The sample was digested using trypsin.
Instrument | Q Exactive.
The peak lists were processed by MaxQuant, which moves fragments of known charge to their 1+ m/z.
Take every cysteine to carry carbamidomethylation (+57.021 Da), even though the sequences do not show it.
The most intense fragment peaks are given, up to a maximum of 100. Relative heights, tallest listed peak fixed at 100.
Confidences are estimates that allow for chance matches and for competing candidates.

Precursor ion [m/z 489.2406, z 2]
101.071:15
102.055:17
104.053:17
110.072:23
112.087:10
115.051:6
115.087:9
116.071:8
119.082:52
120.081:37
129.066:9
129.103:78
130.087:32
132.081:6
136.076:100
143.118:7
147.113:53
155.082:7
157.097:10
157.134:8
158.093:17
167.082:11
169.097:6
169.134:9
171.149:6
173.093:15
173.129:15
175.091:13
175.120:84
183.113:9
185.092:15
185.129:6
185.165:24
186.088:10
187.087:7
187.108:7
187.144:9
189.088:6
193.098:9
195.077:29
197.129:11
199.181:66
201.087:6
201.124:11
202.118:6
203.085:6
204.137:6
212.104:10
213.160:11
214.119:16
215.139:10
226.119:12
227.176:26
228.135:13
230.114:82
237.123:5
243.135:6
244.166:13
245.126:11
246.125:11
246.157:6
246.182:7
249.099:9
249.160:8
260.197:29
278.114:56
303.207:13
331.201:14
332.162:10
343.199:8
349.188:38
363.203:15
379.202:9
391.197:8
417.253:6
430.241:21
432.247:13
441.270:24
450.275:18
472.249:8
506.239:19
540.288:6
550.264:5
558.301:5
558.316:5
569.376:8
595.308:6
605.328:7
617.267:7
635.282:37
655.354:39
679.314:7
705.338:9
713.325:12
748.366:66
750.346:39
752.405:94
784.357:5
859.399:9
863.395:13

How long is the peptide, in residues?
8 residues long.

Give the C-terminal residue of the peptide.
That is arginine (R).

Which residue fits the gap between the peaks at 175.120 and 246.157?
Gap: 71.037 | Match: alanine (A) | Residue mass: 71.037

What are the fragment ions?
101.071 [Imm-Q], 102.055 [Imm-E], 104.053 [Imm-M], 112.087 [Imm-R-NH3], 158.093 [y1-NH3], 175.120 [y1], 202.118 [a2], 212.104 [b2-H2O], 230.114 [b2], 246.157 [y2], 343.199 [b3], 506.239 [y4], 617.267 [y5-H2O], 635.282 [y5], 748.366 [y6], 859.399 [y7-NH3]

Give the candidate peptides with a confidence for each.
1. TQIEEMAR	almost certain

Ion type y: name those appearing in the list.
y1, y2, y4, y5 and y6.

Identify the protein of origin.
Centromere protein F (CENPF, P49454), residues 2189 to 2196.